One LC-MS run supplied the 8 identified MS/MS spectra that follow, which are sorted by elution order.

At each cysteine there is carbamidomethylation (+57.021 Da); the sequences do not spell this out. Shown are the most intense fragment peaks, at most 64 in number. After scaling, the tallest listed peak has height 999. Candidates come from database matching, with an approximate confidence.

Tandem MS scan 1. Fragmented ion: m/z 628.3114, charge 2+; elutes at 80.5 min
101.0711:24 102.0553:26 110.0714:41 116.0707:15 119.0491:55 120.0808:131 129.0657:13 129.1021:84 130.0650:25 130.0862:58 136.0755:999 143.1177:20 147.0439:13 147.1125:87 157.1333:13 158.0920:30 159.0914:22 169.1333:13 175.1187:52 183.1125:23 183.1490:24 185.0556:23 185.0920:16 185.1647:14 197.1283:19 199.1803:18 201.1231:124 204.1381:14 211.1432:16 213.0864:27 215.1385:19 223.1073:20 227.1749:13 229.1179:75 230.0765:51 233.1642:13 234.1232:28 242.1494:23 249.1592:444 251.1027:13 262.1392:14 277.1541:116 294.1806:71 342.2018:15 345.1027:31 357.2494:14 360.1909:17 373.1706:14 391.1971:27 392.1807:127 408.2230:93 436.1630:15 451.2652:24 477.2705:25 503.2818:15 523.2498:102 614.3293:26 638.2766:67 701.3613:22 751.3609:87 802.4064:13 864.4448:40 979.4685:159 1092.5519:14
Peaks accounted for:
m/z 147.11: y1
m/z 294.18: y2
m/z 408.22: y3
m/z 523.25: y4
m/z 638.28: y5
m/z 751.36: y6
m/z 864.44: y7
m/z 979.47: y8
m/z 1092.55: y9
m/z 277.15: b2
m/z 392.18: b3
m/z 129.10: y1-18
m/z 130.09: y1-17
m/z 391.20: y3-17
m/z 249.16: a2
m/z 199.18: internal II-28
m/z 201.12: internal LD-28
m/z 227.17: internal II
m/z 229.12: internal LD
m/z 230.08: internal N(deam)N
m/z 342.20: internal LDI
m/z 345.10: internal DN(deam)N
m/z 120.08: immonium F
m/z 136.08: immonium Y
Assignment: YLDIIDN(deam)NFK
Estimated confidence: firm
Modified residues: deamidation on N7
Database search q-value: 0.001
From protein: ATP synthase subunit b (Bma-asb-1, A0A0H5S422)
Observed mass: 1254.608 Da

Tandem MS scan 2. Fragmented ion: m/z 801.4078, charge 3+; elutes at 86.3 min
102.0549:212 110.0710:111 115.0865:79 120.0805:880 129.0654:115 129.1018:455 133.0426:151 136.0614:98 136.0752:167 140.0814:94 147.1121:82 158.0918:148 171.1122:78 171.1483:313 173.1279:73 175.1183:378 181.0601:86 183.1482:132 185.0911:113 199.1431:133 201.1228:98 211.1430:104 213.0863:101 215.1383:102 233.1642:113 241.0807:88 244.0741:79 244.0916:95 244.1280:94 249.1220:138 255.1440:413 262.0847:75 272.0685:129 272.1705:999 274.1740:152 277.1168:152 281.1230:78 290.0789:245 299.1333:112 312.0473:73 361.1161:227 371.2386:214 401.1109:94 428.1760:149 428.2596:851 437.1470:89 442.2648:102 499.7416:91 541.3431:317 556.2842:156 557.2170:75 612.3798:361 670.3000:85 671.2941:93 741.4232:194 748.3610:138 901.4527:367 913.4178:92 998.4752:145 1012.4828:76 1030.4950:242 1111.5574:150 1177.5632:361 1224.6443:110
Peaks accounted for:
m/z 175.12: y1
m/z 272.17: y2
m/z 371.24: y3
m/z 428.26: y4
m/z 541.34: y5
m/z 612.38: y6
m/z 741.42: y7
m/z 901.45: y8
m/z 1030.50: y9
m/z 1177.56: y10
m/z 199.14: b2
m/z 442.26: b4
m/z 998.48: b9
m/z 499.74: b9^2+
m/z 1111.56: b10
m/z 556.28: b10^2+
m/z 1224.64: b11
m/z 158.09: y1-17
m/z 255.14: y2-17
m/z 1012.48: y9-18
m/z 171.15: a2
m/z 171.11: internal IG
m/z 185.09: internal PS
m/z 213.09: internal DP
m/z 244.09: internal NE
m/z 244.13: internal KD
m/z 249.12: internal FE-28
m/z 262.08: internal EC-28
m/z 272.07: internal EC-18
m/z 277.12: internal FE
m/z 281.12: internal PSN-18
m/z 290.08: internal EC
m/z 299.13: internal PSN
m/z 361.12: internal CEA
m/z 428.18: internal PSNE
m/z 437.15: internal FEC
m/z 557.22: internal PSNEE
m/z 670.30: internal PSNEEL
m/z 102.05: immonium E
m/z 120.08: immonium F
m/z 133.04: immonium C(cam)
Assignment: VVKDPSNEELIFECEAIGVPR isolated at M+1
Estimated confidence: good
Modified residues: only the fixed ones
Observed mass: 2401.202 Da (M+1 peak)

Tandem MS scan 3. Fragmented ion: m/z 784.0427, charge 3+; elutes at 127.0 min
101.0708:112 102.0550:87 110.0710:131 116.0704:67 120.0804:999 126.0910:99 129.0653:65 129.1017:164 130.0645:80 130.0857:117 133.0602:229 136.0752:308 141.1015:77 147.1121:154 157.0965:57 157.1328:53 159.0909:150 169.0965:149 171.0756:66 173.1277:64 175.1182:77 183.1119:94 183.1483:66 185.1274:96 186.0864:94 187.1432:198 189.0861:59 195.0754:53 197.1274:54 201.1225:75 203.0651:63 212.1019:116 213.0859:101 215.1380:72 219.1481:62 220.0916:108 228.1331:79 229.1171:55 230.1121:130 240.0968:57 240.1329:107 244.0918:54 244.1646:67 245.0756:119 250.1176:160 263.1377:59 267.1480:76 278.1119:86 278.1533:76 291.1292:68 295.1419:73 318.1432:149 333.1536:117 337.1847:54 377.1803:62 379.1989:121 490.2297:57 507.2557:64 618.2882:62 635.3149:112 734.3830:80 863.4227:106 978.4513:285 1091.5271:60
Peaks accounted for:
m/z 147.11: y1
m/z 278.15: y2
m/z 379.20: y3
m/z 507.26: y4
m/z 635.31: y5
m/z 734.38: y6
m/z 863.42: y7
m/z 978.45: y8
m/z 1091.53: y9
m/z 189.09: b2
m/z 129.10: y1-18
m/z 130.09: y1-17
m/z 490.23: y4-17
m/z 618.29: y5-17
m/z 171.08: b2-18
m/z 318.14: b3-18
m/z 244.09: internal GGE
m/z 333.15: internal FGQ
m/z 101.07: immonium Q
m/z 102.06: immonium E
m/z 120.08: immonium F
Assignment: STFFGQFVGGETIDEVQQTMK isolated at M+1
Estimated confidence: firm
Modified residues: none
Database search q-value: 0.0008
From protein: Proline dehydrogenase (Bm1845, A0A0H5SCE5)
Observed mass: 2349.106 Da (M+1 peak)

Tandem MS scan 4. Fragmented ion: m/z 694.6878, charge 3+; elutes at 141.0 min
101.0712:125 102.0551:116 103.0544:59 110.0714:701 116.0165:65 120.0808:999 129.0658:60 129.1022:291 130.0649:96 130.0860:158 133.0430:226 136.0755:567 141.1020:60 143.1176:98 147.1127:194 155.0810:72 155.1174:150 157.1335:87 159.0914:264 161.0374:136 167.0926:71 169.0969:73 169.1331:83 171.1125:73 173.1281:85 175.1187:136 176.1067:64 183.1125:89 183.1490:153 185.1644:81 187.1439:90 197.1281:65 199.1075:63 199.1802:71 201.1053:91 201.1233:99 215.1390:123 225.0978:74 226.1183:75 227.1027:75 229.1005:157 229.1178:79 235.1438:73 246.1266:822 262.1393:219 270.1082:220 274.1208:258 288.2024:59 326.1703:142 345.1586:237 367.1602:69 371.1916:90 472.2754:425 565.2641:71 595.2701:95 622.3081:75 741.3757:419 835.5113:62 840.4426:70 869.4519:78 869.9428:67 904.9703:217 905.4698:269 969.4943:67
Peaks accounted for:
m/z 147.11: y1
m/z 262.14: y2
m/z 472.28: y4
m/z 741.38: y7
m/z 371.19: y7^2+
m/z 840.44: y8
m/z 869.45: y15^2+
m/z 904.97: y16^2+
m/z 274.12: b2
m/z 345.16: b3
m/z 565.26: b9^2+
m/z 129.10: y1-18
m/z 130.09: y1-17
m/z 133.04: a1
m/z 246.13: a2
m/z 143.12: internal AV-28
m/z 155.08: internal PG
m/z 169.13: internal VP-28
m/z 171.11: internal AV
m/z 197.13: internal VP
m/z 201.12: internal LD-28
m/z 225.10: internal SH
m/z 229.12: internal LD
m/z 270.11: internal PGD
m/z 326.17: internal DPL
m/z 367.16: internal PGDP
m/z 595.27: internal PGDPLD
m/z 101.07: immonium Q
m/z 110.07: immonium H
m/z 120.08: immonium F
m/z 159.09: immonium W
m/z 905.47: y16^2+ iso1
Assignment: CLAVFSHWQIVPGDPLDK
Estimated confidence: good
Modified residues: only the fixed ones
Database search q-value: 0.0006
From protein: BMA-EFTU-2 (bma-eftu-2, A0A1U7F448)
Observed mass: 2081.042 Da

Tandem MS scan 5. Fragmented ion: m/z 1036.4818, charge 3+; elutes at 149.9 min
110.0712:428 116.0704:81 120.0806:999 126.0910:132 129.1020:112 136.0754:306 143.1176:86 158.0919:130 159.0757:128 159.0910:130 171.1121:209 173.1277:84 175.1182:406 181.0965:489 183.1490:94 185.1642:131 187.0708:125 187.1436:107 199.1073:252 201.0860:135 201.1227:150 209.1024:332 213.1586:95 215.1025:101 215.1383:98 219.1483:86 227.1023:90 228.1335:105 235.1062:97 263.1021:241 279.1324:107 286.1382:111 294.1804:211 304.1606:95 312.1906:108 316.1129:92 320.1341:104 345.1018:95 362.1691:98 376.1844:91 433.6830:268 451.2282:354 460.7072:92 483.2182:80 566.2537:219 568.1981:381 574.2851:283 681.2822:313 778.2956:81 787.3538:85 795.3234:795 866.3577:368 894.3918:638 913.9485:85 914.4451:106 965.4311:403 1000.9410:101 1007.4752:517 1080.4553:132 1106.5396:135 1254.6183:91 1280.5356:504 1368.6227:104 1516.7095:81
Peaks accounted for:
m/z 175.12: y1
m/z 304.16: y2
m/z 451.23: y3
m/z 566.25: y4
m/z 894.39: y7
m/z 1007.48: y8
m/z 1106.54: y9
m/z 913.95: y15^2+
m/z 209.10: b2
m/z 568.20: b5
m/z 681.28: b6
m/z 795.32: b7
m/z 866.36: b8
m/z 433.68: b8^2+
m/z 965.43: b9
m/z 483.22: b9^2+
m/z 1080.46: b10
m/z 1280.54: b12
m/z 1000.94: b18^2+
m/z 158.09: y1-17
m/z 320.13: b3-18
m/z 778.30: b7-17
m/z 787.35: b15-18^2+
m/z 143.12: internal AV-28
m/z 159.08: internal DA-28
m/z 171.11: internal AV
m/z 181.10: internal PT-18
m/z 185.16: internal VI-28
m/z 187.07: internal DA
m/z 187.14: internal TL-28
m/z 199.11: internal PT
m/z 201.09: internal AE
m/z 213.16: internal VI
m/z 215.10: internal VD
m/z 215.14: internal TL
m/z 227.10: internal EP
m/z 228.13: internal LN
m/z 235.11: internal FD-28
m/z 263.10: internal FD
m/z 286.14: internal AVD
m/z 294.18: internal PTL-18
m/z 312.19: internal PTL
m/z 316.11: internal AED
m/z 345.10: internal NDD
m/z 362.17: internal DFV
m/z 376.18: internal LFD
m/z 574.29: internal PTLFD
m/z 110.07: immonium H
m/z 120.08: immonium F
m/z 914.45: y15^2+ iso1
Assignment: HAEDDLNAVDAEPTLFDFVIVNDDFER isolated at M+1
Estimated confidence: firm
Modified residues: none
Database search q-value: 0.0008
From protein: guanylate kinase (Bma-guk-1, A0A7I4KJD2)
Observed mass: 3106.424 Da (M+1 peak)

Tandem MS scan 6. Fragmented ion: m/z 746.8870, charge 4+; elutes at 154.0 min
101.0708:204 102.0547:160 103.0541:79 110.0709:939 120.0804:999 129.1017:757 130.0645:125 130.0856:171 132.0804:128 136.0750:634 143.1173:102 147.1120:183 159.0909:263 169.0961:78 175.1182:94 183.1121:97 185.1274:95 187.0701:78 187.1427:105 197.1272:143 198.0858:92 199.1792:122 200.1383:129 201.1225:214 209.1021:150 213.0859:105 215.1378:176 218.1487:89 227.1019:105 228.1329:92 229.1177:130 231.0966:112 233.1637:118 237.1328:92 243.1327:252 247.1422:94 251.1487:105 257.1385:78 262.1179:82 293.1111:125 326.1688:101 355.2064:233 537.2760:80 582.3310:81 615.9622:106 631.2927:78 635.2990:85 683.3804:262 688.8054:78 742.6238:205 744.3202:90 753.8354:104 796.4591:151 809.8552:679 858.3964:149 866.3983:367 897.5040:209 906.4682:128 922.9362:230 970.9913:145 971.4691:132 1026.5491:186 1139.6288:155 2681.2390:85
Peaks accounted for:
m/z 147.11: y1
m/z 218.15: y2
m/z 355.21: y3
m/z 582.33: y5
m/z 683.38: y6
m/z 796.46: y7
m/z 897.50: y8
m/z 1026.55: y9
m/z 1139.63: y10
m/z 635.30: b5
m/z 631.29: b10^2+
m/z 688.81: b11^2+
m/z 809.86: b13^2+
m/z 866.40: b14^2+
m/z 922.94: b15^2+
m/z 129.10: y1-18
m/z 130.09: y1-17
m/z 200.14: y2-18
m/z 201.12: y2-17
m/z 744.32: b12-17^2+
m/z 187.14: internal TL-28
m/z 197.13: internal TL-18
m/z 209.10: internal HA
m/z 213.09: internal ET-18
m/z 215.14: internal TL
m/z 228.13: internal NI
m/z 229.12: internal EV
m/z 231.10: internal ET
m/z 237.13: internal VH
m/z 243.13: internal IE
m/z 251.15: internal LH
m/z 262.12: internal FN
m/z 293.11: internal YE
m/z 101.07: immonium Q
m/z 102.05: immonium E
m/z 110.07: immonium H
m/z 120.08: immonium F
m/z 136.08: immonium Y
Assignment: KYEVDEVHFNDQNIIIETLTNLHAK isolated at M+1
Estimated confidence: firm
Modified residues: none
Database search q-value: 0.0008
Observed mass: 2983.519 Da (M+1 peak)

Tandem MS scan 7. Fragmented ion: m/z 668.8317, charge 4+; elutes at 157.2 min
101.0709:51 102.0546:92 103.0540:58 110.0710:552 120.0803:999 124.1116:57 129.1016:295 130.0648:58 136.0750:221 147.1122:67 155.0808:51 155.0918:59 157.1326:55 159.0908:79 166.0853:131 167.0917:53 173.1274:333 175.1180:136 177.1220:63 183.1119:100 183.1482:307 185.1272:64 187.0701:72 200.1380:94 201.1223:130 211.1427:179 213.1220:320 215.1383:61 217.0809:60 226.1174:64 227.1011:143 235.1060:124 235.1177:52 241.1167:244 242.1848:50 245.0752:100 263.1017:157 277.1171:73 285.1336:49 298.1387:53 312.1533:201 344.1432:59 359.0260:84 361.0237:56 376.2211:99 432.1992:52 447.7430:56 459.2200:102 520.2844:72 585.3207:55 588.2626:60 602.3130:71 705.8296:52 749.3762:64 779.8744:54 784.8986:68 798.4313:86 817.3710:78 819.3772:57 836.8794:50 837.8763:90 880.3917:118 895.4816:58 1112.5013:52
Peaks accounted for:
m/z 175.12: y1
m/z 520.28: y4
m/z 817.37: y6
m/z 705.83: y11^2+
m/z 836.88: y13^2+
m/z 880.39: y14^2+
m/z 242.18: b2
m/z 585.32: b5
m/z 798.43: b7
m/z 235.12: b4-17^2+
m/z 447.74: b8-17^2+
m/z 344.14: internal DEV
m/z 432.20: internal FFH
m/z 102.05: immonium E
m/z 110.07: immonium H
m/z 120.08: immonium F
Assignment: LKDEVVNISDFDAIFFHCPFTR isolated at M+2
Estimated confidence: good
Modified residues: only the fixed ones
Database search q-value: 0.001
From protein: Hydroxymethylglutaryl-CoA synthase (bma-hmgs-1, A0A0H5S0Z6)
Observed mass: 2671.298 Da (M+2 peak)

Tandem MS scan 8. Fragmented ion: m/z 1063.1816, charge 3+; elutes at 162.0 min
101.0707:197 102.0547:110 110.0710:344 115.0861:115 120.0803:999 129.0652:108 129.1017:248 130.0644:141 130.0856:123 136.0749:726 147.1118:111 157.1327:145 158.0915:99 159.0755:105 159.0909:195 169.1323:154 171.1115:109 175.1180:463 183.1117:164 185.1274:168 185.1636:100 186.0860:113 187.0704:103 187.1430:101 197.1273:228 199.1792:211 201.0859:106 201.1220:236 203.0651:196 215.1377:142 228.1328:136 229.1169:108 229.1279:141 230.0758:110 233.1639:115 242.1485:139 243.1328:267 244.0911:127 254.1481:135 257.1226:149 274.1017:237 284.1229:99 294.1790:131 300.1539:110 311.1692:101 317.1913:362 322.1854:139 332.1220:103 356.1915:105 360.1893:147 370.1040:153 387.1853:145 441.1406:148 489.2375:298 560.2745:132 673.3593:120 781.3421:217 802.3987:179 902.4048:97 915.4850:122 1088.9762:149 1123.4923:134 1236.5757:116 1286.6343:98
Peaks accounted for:
m/z 175.12: y1
m/z 322.19: y2
m/z 781.34: y6
m/z 1123.49: y9
m/z 1236.58: y10
m/z 203.07: b2
m/z 274.10: b3
m/z 387.19: b4
m/z 902.40: b9
m/z 158.09: y1-17
m/z 300.15: internal DAI
m/z 102.05: immonium E
m/z 120.08: immonium F
Assignment: SDAIDSAELMIIDSFLEVIDNLSENEFR isolated at M+2
Estimated confidence: good
Modified residues: none
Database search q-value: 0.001
Observed mass: 3186.523 Da (M+2 peak)

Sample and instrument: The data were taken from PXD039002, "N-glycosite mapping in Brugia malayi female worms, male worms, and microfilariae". Species of origin: Brugia malayi. The study maps N-linked glycosylation sites across the proteome of the filarial parasite Brugia malayi at three host stages: adult female worms, adult male worms and microfilariae. Tryptic peptides were deglycosylated with PNGase F in 18O water, either without enrichment (total) or after Fbs1-GYR enrichment of N-glycopeptides. Each stage sample was a pooled lysate analysed in technical triplicate. Recorded for this sample: material: microfilariae; time: microfilariae; treatment: PNGase F deglycosylation in 18O water; extract: total tryptic peptides (no enrichment). The digestion used trypsin. MS instrument: Q Exactive | fragmentation: HCD.